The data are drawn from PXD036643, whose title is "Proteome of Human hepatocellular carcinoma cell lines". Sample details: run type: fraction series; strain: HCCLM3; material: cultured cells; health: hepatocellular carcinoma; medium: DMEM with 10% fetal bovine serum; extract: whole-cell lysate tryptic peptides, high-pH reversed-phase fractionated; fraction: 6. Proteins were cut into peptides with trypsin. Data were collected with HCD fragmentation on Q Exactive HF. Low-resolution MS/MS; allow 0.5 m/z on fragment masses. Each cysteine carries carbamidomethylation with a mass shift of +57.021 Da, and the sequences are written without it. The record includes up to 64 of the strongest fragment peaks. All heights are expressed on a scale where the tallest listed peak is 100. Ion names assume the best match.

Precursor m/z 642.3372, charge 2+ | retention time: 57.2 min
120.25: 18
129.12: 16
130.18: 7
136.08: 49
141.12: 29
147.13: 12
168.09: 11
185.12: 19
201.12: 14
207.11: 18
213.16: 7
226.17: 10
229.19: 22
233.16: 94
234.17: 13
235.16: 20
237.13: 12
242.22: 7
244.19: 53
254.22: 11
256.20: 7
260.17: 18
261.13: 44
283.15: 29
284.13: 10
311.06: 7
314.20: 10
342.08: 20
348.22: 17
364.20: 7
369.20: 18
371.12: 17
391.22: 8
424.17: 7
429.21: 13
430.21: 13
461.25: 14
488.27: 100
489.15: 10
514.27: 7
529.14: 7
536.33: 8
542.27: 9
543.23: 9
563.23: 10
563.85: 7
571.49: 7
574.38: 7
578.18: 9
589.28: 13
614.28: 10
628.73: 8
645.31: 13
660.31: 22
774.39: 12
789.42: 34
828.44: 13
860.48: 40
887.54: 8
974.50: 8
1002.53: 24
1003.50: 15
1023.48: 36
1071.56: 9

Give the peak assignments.
147.13 y1 +K
260.17 y2 +L
391.22 y3 +M
488.27 y4 +P
589.28 y5 +T
660.31 y6 +A
789.42 y7 +E
860.48 y8 +A
1023.48 y9 +Y
261.13 b2 +LF
424.17 b3 +Y
129.12 y1-H2O
242.22 y2-H2O
233.16 a2
136.08 imm Y
489.15 y4+i

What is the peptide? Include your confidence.
- LFYAEATPMLK (99%)

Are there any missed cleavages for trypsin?
Missed cleavages: none.

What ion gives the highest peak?
The annotation at m/z 488.27 is y4, which stands for the last 4 residues (PMLK), charge 1+.